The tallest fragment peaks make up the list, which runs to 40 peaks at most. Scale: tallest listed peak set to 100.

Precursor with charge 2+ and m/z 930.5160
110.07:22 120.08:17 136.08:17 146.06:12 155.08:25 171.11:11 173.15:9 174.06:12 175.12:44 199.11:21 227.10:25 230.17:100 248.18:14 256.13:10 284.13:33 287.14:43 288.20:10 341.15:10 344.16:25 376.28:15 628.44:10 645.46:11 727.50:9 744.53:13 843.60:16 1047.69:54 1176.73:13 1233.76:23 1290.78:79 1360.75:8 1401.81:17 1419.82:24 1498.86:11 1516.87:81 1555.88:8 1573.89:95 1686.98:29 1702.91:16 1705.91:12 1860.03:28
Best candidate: (+42.01)-MLGPEGGEGFVVK(+229.16)LR, confident, 99%
Backbone bonds with an ion: 13 of 14
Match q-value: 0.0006
Species: Homo sapiens
Neutral mass: 1859.017 Da
Residues whose order the peaks leave open: G9-F10
Fragment ions:
- 230.17: tag ion
- 1573.89: y13
- 1516.87: y12
- 1290.78: y10
- 1047.69: y7
- 175.12: y1
- 287.14: b2
- 284.13: internal GPE
- 1686.98: y14
- 1860.03: parent
- 155.08: internal GP
- 227.10: internal PE
- 344.16: b3
- 1419.82: y11
- 1233.76: y9
- 199.11: internal PE-CO
- 120.08: Imm-F
- 1401.81: y11-H2O
- 843.60: y5
- 744.53: y4
- 1176.73: y8
- 146.06: a1
- 174.06: b1
- 1498.86: y12-H2O
- 645.46: y3
- 171.11: internal LG
- 341.15: internal GPEG
- 288.20: y2
- 628.44: y3-NH3
- 727.50: y4-NH3
- 1555.88: y13-H2O

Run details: organism=Homo sapiens. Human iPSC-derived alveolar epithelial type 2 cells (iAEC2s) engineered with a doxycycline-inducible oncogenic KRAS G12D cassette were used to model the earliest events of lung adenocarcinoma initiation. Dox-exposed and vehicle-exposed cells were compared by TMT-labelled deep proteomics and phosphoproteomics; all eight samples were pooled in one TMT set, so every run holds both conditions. Experimental condition: strain: iPSC line with NKX2-1 GFP and SFTPC tdTomato reporters; material: iPSC-derived alveolar epithelial type 2 cells; genotype: doxycycline-inducible KRAS G12D in AAVS1; extract: whole proteome; tmt mix: doxycycline vs vehicle. The protein sample was treated with trypsin for digestion. The experiment used Q Exactive HF-X as its mass spectrometer. Multiply charged fragments may be listed at their singly charged m/z, since the data were charge-deconvoluted.